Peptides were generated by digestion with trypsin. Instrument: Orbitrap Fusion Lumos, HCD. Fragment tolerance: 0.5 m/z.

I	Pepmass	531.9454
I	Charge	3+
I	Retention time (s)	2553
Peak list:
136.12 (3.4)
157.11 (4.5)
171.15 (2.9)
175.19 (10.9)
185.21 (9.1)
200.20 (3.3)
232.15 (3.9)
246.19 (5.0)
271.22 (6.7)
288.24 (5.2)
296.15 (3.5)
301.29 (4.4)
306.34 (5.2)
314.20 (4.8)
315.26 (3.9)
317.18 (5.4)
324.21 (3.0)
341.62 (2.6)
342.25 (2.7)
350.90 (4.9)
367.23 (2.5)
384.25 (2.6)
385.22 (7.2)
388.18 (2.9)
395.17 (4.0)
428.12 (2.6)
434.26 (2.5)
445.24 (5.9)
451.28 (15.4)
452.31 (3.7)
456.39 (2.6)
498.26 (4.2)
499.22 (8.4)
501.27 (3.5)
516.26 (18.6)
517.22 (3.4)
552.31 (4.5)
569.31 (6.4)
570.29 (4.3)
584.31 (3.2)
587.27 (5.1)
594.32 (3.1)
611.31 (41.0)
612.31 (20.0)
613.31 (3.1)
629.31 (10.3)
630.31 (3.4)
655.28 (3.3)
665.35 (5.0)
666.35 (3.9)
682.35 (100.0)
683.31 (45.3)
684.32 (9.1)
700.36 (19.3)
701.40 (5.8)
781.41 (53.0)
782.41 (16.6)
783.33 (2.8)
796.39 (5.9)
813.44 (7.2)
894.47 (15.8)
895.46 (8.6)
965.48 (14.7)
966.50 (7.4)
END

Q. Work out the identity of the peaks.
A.
y6: 682.35
y7: 781.41
y6 13C: 683.31
y5: 611.31
b7: 700.36
b5: 516.26
y7 13C: 782.41
y8: 894.47
y9: 965.48
b6: 629.31
y8 13C: 895.46
b5-NH3: 499.22
b8: 813.44
b4: 445.24
b7 13C: 701.40
b3: 317.18
y6-NH3: 665.35
b2: 246.19
b5-H2O: 498.26
y2: 232.15
b5 13C: 517.22
b6 13C: 630.31
imm. Y: 136.12
y5-NH3: 594.32

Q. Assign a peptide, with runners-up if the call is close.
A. MNAQAIALVACYLRG
Assignment confidence: secure, 99%
Other contenders: none

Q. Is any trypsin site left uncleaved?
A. No cut occurred after R14, so the count is 1.

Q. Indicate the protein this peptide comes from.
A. Mesothelin (Msln, Q61468), residues 409 to 423.

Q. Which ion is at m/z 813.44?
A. Ion b8 is the peak at m/z 813.44: the first 8 residues (MNAQAIAL), charge 1+.